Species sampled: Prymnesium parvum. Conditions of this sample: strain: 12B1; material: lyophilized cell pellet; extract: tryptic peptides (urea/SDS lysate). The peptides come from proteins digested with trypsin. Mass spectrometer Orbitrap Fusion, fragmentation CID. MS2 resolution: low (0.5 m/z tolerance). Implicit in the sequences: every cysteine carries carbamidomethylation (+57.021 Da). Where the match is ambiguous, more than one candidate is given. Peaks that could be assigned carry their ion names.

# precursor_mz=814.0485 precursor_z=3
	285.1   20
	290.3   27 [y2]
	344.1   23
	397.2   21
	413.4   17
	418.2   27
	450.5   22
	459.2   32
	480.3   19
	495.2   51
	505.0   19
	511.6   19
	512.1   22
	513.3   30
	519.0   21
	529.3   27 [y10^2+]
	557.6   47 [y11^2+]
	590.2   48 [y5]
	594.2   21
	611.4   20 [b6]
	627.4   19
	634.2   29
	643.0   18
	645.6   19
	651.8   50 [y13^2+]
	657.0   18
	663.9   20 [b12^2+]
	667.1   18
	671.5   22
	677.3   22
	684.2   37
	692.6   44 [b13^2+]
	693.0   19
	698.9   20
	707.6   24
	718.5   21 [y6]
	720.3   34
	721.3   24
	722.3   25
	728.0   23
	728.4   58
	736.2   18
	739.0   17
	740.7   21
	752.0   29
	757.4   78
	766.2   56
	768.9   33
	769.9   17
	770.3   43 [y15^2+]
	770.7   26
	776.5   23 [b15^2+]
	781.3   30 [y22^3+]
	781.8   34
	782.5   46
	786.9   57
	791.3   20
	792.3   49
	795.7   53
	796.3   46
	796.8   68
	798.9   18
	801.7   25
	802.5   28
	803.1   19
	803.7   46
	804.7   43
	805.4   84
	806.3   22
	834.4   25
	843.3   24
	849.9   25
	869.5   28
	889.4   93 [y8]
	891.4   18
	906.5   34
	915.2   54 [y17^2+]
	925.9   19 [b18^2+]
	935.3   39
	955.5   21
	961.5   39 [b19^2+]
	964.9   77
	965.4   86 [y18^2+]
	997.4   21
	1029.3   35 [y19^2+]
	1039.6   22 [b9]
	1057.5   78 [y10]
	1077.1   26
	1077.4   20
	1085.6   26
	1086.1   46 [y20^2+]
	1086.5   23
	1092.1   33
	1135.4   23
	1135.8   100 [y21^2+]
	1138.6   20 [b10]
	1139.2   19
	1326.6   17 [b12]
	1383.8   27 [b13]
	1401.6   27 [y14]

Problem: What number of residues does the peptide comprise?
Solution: The peptide is 23 residues long.

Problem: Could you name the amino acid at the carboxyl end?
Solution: Arginine, written R.

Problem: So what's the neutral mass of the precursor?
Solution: The m/z less the proton mass (1.00728), all multiplied by 3, is 2439.124 Da.

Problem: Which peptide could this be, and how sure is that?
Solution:
- VAVNQVQYHVGMGPAGNQANDDR 0.99

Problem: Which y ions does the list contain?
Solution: y2, y5, y6, y8, y10, y11, y13, y14, y15, y17, y18, y19, y20, y21 and y22.

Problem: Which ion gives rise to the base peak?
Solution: Peak m/z 1135.8 -> y21^2+: the last 21 residues (VNQVQYHVGMGPAGNQANDDR), charge 2+.